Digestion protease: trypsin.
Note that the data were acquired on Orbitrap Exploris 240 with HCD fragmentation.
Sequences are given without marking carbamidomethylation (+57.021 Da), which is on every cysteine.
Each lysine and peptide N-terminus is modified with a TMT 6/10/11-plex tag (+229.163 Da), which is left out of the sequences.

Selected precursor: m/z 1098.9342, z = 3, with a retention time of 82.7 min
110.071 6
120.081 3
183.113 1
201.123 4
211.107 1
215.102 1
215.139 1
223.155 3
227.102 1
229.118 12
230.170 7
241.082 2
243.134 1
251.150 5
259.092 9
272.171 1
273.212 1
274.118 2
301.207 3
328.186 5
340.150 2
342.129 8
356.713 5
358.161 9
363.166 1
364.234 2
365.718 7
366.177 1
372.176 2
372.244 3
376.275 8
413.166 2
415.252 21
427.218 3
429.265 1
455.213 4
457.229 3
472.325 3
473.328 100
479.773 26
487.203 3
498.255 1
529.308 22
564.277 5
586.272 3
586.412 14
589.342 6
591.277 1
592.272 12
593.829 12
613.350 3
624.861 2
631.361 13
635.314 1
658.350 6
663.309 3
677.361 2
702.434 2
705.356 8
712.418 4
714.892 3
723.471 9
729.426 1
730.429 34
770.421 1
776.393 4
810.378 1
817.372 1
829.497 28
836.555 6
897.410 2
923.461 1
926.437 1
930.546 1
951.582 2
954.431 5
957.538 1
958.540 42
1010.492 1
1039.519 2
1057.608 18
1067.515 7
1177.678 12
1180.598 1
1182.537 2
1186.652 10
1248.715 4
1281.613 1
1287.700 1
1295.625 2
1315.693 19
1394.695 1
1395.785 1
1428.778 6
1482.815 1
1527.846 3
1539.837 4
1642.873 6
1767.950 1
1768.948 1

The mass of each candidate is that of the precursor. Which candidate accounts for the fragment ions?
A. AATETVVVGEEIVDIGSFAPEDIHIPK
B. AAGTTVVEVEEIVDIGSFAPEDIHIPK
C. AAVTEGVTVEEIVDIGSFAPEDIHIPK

B

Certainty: firm, 99%
Peaks accounted for:
* 376.275 = y1
* 473.328 = y2
* 586.412 = y3
* 723.471 = y4
* 836.555 = y5
* 951.582 = y6
* 1177.678 = y8
* 589.342 = y8(2+)
* 1248.715 = y9
* 624.861 = y9(2+)
* 1395.785 = y10
* 1482.815 = y11
* 1539.837 = y12
* 770.421 = y12(2+)
* 1767.950 = y14
* 301.207 = b1
* 372.244 = b2
* 429.265 = b3
* 631.361 = b5
* 730.429 = b6
* 829.497 = b7
* 958.540 = b8
* 1057.608 = b9
* 1186.652 = b10
* 1315.693 = b11
* 1428.778 = b12
* 1527.846 = b13
* 1642.873 = b14
* 613.350 = b5-H2O
* 712.418 = b6-H2O
* 273.212 = a1
* 702.434 = a6
* 930.546 = a8
* 1287.700 = a11
* 183.113 = TV-H2O internal
* 201.123 = TV internal
* 211.107 = VE-H2O internal
* 215.102 = VD internal
* 215.139 = EI-CO internal
* 223.155 = IH-CO internal
* 227.102 = PE internal
* 229.118 = VE internal
* 241.082 = EE-H2O internal
* 243.134 = EI internal
* 251.150 = IH internal
* 259.092 = EE internal
* 328.186 = VVE internal
* 340.150 = EVE-H2O internal
* 342.129 = PED internal
* 358.161 = EVE internal
* 363.166 = GSFA internal
* 364.234 = IHI internal
* 366.177 = DIH internal
* 372.176 = EEI internal
* 413.166 = APED internal
* 455.213 = PEDI internal
* 457.229 = VEVE internal
* 487.203 = EVEE internal
* 592.272 = PEDIH internal
* 705.356 = PEDIHI internal
* 110.071 = imm H
* 120.081 = imm F
* 230.170 = intact tag
* 1768.948 = y14 13C